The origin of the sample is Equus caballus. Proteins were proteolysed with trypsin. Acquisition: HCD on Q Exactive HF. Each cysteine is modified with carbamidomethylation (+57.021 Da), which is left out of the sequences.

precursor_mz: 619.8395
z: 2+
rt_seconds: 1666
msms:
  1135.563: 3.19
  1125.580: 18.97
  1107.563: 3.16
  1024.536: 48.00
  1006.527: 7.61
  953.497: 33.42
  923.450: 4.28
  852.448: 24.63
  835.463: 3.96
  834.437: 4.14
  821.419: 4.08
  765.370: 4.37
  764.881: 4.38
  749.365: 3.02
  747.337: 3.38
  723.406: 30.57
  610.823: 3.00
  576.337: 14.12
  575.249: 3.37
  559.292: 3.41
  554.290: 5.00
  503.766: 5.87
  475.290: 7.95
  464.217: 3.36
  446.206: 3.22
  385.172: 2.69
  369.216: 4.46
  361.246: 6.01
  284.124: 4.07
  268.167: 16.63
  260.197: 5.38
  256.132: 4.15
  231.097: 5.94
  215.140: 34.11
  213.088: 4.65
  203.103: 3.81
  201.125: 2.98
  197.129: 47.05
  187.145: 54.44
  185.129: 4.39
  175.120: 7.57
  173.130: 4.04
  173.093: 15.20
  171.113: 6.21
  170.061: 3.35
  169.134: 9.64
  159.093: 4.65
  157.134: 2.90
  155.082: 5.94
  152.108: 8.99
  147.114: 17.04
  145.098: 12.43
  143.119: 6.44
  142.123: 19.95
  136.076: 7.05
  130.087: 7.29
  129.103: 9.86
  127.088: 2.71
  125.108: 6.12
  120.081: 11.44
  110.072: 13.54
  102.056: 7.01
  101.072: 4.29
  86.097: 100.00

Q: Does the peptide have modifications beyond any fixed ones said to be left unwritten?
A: Modifications to report: none.

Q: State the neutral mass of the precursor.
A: In daltons, 1237.664, from (m/z − 1.00728) × 2.

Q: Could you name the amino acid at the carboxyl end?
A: Residue: lysine (K).

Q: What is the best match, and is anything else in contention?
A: LTATEFTNTIK (prob. 0.99)

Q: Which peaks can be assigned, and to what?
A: 86.097 is imm(L/I); 102.056 is imm(E); 120.081 is imm(F); 129.103 is y1-H2O; 130.087 is y1-NH3; 145.098 is int. TA-CO; 147.114 is y1; 155.082 is int. TA-H2O; 173.093 is int. TA; 187.145 is a2; 197.129 is b2-H2O; 203.103 is int. TE-CO; 213.088 is int. TE-H2O; 215.140 is b2; 231.097 is int. TE; 260.197 is y2; 268.167 is b3-H2O; 361.246 is y3; 369.216 is b4-H2O; 464.217 is int. FTNT; 475.290 is y4; 503.766 is y9-H2O^2; 554.290 is y10-H2O^2; 576.337 is y5; 723.406 is y6; 834.437 is y7-H2O; 852.448 is y7; 953.497 is y8; 1006.527 is y9-H2O; 1024.536 is y9; 1107.563 is y10-H2O; 1125.580 is y10

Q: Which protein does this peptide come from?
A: Transferrin receptor protein 1 (TFRC, Q2V905), residues 141 to 151; it is shared, with other genes numbering 1.